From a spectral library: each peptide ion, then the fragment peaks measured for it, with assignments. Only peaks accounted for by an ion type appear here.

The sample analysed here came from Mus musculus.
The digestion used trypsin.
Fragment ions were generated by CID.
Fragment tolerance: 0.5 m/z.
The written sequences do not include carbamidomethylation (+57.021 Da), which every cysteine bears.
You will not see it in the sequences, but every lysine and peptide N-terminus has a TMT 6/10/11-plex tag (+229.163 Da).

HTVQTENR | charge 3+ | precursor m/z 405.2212
284.23,640 (b(3)++); 289.19,212 (y(2)); 315.20,458 (y(5)-H2O++); 348.45,756 (b(4)++); 367.21,157 (b(1));
373.94,533 (y(6)++); 418.18,117 (y(3)); 424.31,103 (y(7)++); 450.22,195 (b(2)-H2O); 463.28,304 (b(6)++);
468.36,220 (b(2)); 519.23,424 (y(4)); 567.27,334 (b(3)); 647.27,1000 (y(5)); 648.28,238 (y(5) 13C)
Confidence in the match: 99%

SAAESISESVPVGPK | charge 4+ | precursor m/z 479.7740
237.16,256 (y(2)++); 265.73,319 (y(3)++); 363.74,269 (y(5)++); 376.36,270 (y(1)); 377.20,84 (y(1) 13C);
394.75,409 (b(6)++); 413.15,95 (y(6)++); 438.29,300 (b(7)++); 456.85,234 (y(7)++); 473.16,177 (y(2));
493.77,117 (b(8)-H2O++); 521.45,216 (y(8)++); 530.18,80 (y(3)); 546.31,130 (b(9)++); 564.85,1000 (y(9)++);
586.83,249 (b(10)-H2O++); 595.80,182 (b(10)++); 657.12,69 (b(5)-H2O); 675.09,100 (b(5)); 722.36,68 (b(13)++);
788.21,66 (b(6))
Confidence in the match: 99%